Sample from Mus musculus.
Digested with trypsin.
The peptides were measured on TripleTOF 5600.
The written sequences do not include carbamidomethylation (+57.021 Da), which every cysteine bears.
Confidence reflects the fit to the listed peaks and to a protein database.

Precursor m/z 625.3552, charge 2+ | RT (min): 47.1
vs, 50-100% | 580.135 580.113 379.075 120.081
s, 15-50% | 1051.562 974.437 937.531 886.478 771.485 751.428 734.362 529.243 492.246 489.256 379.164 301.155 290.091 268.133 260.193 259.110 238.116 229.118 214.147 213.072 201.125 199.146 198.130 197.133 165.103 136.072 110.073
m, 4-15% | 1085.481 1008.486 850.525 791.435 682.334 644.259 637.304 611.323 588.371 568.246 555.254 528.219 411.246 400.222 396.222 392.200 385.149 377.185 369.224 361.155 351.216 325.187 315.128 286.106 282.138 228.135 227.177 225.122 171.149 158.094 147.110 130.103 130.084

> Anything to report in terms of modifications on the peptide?
Modifications to report: none.

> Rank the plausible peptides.
VVNSVYTNLLK
Reliability: 99%

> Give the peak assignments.
147.110 → y1
260.193 → y2
588.371 → y5
751.428 → y6
937.531 → y8
1051.562 → y9
199.146 → b2
400.222 → b4
130.084 → y1-NH3
171.149 → a2
136.072 → imm(Y)

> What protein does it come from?
Fibrous sheath-interacting protein 2 (Fsip2, A2ARZ3), residues 6346 to 6356.

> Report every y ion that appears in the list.
y1, y2, y5, y6, y8 and y9.

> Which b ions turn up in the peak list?
b2 and b4.